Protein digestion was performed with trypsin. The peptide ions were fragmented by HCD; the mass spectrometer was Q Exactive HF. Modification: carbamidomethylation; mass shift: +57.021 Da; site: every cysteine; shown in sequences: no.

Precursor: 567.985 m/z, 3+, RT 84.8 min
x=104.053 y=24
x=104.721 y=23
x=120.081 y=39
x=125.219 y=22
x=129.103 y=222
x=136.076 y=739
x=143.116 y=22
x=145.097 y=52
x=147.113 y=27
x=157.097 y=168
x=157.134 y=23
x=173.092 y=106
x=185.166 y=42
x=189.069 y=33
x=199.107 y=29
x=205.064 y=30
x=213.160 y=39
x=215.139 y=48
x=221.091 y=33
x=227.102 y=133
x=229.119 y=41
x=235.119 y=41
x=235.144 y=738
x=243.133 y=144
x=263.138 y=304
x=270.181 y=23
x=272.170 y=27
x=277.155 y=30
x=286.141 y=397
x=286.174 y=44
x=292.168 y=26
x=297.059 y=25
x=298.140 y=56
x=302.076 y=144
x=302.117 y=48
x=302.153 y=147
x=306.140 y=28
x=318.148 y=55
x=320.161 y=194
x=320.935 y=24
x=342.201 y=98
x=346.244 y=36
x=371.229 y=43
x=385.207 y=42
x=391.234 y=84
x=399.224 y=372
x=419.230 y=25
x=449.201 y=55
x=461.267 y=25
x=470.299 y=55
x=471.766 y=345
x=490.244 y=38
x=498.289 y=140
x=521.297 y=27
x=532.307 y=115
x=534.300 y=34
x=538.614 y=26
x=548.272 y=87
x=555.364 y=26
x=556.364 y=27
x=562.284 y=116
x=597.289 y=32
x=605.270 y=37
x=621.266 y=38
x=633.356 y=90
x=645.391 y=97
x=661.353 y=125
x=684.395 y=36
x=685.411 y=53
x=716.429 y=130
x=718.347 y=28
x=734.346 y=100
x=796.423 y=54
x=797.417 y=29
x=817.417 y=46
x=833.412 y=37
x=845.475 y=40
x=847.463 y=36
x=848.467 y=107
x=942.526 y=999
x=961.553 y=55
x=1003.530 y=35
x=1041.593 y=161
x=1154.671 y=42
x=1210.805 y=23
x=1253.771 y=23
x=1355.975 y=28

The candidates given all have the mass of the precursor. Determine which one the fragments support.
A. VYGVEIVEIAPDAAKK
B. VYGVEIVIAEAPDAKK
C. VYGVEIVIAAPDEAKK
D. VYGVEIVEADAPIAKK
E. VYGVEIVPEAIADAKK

E
How many b and y ions does each candidate match? 13 for A, 13 for B, 12 for C, 12 for D and 17 for E.

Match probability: 99%
Matched peaks: y1-H2O 129.103, immonium Y 136.076, y1 147.113, GV internal 157.097, IV-CO internal 185.166, PE-CO internal 199.107, IV internal 213.160, EI-CO internal 215.139, YG internal 221.091, PE internal 227.102, VE internal 229.119, a2 235.144, EI internal 243.133, b2 263.138, GVE internal 286.141, a3 292.168, PEA internal 298.140, b3-H2O 302.153, b3 320.161, VEI internal 342.201, y3 346.244, EAIA internal 385.207, a4 391.234, GVEI internal 399.224, b4 419.230, YGVE internal 449.201, y4 461.267, y9++ 471.766, y10++ 521.297, y5 532.307, b5 548.272, PEAIAD internal 597.289, y12-H2O++ 633.356, y6 645.391, b6 661.353, y7 716.429, y8 845.475, y9 942.526, y10 1041.593, y11 1154.671